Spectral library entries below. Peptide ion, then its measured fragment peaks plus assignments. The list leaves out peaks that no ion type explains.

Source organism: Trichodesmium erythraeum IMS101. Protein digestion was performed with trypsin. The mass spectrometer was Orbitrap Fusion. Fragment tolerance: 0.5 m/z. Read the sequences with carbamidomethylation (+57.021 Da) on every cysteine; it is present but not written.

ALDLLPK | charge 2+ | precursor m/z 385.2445
244.14;1.000 y2
157.06;0.690 a2
147.02;0.328 y1
226.06;0.248 y2-18
129.11;0.196 y1-18
585.28;0.144 y5
357.12;0.096 y3
185.05;0.074 b2
586.27;0.072 y5 iso1
300.10;0.048 b3
470.25;0.030 y4
Confidence: near certain, 99%

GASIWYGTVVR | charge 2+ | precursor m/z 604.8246
880.33;1.000 y7
694.33;0.783 y6
531.29;0.513 y5
159.05;0.354 immonium W
881.36;0.354 y7 iso1
695.30;0.247 y6 iso1
175.06;0.189 y1
216.08;0.149 b3
532.23;0.125 y5 iso1
311.13;0.114 b4-18
301.05;0.102 a4
678.40;0.096 b6
474.19;0.094 y4
198.07;0.084 b3-18
129.09;0.079 b2
993.46;0.078 y8
329.13;0.076 b4
576.27;0.071 y10^2
Confidence: near certain, 99%